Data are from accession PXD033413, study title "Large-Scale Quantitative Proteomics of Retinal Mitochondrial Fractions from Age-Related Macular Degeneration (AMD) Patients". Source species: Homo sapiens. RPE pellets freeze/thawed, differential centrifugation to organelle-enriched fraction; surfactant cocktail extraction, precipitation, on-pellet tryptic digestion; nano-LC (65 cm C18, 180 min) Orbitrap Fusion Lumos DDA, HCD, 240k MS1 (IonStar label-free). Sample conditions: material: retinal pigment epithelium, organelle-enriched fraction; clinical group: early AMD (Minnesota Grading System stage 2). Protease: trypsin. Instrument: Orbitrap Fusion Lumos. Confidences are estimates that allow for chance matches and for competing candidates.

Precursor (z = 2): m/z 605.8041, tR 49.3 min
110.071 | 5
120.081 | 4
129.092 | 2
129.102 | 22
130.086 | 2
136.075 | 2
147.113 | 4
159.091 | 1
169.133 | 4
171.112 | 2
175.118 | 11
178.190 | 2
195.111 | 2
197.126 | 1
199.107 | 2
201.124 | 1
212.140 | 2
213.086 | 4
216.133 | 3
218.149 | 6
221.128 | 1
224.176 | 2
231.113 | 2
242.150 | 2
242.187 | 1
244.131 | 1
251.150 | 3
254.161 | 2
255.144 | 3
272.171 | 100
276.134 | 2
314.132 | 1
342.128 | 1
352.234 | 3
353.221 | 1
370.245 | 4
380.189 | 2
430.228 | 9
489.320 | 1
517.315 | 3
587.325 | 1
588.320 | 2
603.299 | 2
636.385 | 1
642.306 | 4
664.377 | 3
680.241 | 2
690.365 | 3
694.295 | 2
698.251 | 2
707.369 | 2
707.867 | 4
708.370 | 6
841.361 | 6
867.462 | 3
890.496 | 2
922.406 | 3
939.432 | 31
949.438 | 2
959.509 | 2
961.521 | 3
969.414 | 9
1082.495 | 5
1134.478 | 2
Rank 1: KLQFFC(+57.02)DPR (99%)
Monoisotopic mass: 1209.5965 Da | Precursor error: -2.3 ppm | Precursor neutral mass: 1209.594 Da | Order not shown by the fragments: C6-D7
Explained peaks: 120.081 -> Imm-F; 175.118 -> y1; 213.086 -> internal-DP; 224.176 -> b2-H2O; 242.150 -> internal-LQ; 242.187 -> b2; 254.161 -> y2-H2O; 255.144 -> y2-NH3; 272.171 -> y2; 276.134 -> internal-QF; 352.234 -> b3-H2O; 353.221 -> b3-NH3; 370.245 -> b3; 489.320 -> a4; 517.315 -> b4; 636.385 -> a5; 664.377 -> b5; 694.295 -> y5; 841.361 -> y6; 922.406 -> b7-NH3; 939.432 -> b7; 969.414 -> y7; 1082.495 -> y8